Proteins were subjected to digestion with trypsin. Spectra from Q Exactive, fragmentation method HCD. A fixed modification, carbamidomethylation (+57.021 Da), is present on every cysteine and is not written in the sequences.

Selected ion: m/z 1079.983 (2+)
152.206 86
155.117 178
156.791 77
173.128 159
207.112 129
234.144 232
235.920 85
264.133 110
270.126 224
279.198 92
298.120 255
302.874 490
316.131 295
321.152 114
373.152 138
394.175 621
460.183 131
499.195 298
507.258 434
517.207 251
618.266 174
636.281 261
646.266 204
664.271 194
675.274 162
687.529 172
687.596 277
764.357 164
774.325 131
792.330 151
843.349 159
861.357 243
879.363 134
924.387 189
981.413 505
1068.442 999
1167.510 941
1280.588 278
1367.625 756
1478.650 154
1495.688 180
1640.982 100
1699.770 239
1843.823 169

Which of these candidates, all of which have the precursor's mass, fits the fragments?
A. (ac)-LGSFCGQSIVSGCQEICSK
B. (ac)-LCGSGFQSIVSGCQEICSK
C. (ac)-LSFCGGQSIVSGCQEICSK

(ac)-LCGSGFQSIVSGCQEICSK, labeled B. Matched b and y ions by option: 14 for A, 20 for B and 14 for C.

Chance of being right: 0.85
Fragment annotation:
234.144	y2
298.120	b2-H2O
316.131	b2
373.152	b3
394.175	y3
460.183	b4
499.195	b5-H2O
507.258	y4
517.207	b5
636.281	a6
646.266	b6-H2O
664.271	b6
764.357	y6
774.325	b7-H2O
792.330	b7
861.357	b8-H2O
879.363	b8
924.387	y7
981.413	y8
1068.442	y9
1167.510	y10
1280.588	y11
1367.625	y12
1478.650	y13-NH3
1495.688	y13
1699.770	y15
1843.823	y17